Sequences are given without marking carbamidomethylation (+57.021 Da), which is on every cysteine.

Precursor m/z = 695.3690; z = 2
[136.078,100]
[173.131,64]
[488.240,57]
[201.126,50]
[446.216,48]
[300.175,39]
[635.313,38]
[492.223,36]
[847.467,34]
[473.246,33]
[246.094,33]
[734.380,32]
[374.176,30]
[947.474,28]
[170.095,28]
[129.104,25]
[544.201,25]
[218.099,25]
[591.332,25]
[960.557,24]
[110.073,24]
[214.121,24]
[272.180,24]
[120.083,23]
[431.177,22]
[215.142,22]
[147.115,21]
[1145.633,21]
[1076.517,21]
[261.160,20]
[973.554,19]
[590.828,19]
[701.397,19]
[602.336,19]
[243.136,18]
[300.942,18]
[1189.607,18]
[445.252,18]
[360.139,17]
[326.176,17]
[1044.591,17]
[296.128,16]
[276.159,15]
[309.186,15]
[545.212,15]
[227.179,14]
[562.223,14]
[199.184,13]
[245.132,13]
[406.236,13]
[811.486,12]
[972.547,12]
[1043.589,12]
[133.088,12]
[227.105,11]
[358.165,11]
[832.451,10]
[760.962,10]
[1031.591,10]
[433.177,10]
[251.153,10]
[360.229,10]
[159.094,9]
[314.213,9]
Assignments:
- y1+, 147.115
- y3+, 261.160
- y4+, 360.229
- y6+, 602.336
- y7+, 701.397
- y8+, 832.451
- y9+, 947.474
- y10+, 1076.517
- y11+, 1189.607
- b2+, 201.126
- b3+, 314.213
- y1-H2O+, 129.104
- a2+, 173.131
Call: SILEDMVNQVGGK
How sure: very high
Molecular formula: C58H100N16O21S; Precursor error: +19.0 ppm; Explained intensity: 21%; Cleavages seen: 9 of 12; Source protein: Metal ABC transporter substrate-binding protein (BTBSAS_40079, A0A1D2LM45); Position in protein: 47-59; Species: Brochothrix thermosphacta; Neutral mass: 1388.723 Da

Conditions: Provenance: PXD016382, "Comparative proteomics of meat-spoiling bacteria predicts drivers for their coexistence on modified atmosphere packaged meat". Conditions of this sample: material: bacterial cells; medium: meat simulation medium; time: exponential growth phase. Protease: trypsin. Instrument and fragmentation method: Q Exactive HF-X, HCD.